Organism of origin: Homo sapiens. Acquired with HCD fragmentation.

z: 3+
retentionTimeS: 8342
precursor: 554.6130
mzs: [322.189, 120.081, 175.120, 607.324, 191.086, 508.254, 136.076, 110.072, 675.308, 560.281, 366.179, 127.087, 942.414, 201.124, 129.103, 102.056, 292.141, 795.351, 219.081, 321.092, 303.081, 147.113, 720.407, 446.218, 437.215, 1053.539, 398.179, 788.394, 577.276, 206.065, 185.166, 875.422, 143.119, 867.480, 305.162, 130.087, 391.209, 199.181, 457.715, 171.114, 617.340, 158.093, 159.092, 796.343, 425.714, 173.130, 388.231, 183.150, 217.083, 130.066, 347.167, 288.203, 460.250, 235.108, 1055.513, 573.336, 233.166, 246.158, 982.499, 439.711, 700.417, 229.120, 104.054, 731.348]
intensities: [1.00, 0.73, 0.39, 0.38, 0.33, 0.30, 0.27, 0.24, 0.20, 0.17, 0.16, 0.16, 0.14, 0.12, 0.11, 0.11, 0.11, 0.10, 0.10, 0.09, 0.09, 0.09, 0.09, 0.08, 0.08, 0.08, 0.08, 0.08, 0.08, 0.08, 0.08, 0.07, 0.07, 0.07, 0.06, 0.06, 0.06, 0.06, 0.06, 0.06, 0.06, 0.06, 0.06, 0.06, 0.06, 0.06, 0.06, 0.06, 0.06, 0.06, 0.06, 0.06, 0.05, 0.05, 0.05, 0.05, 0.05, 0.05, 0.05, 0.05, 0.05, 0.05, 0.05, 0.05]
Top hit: M(ox)APGHVADFLVADFR
Est. probability: 0.99
Formula: C75H112N20O21S; Matched intensity: 61%; Species: Homo sapiens
Fragment assignments: {"y2": 322.189, "imm(F)": 120.081, "y1": 175.120, "y5": 607.324, "a2": 191.086, "y4": 508.254, "imm(H)": 110.072, "b9": 942.414, "internal PGH": 292.141, "b8": 795.351, "b2": 219.081, "y6": 720.407, "b5-CH4SO": 446.218, "y3": 437.215, "y9": 1053.539, "b8 2+": 398.179, "internal PGHVAD": 577.276, "internal VA-CO": 143.119, "y7": 867.480, "y2-NH3": 305.162, "internal PGHV": 391.209, "internal VA": 171.114, "y1-NH3": 158.093, "b10": 1055.513, "y8": 982.499, "imm(M)": 104.054, "b8-CH4SO": 731.348}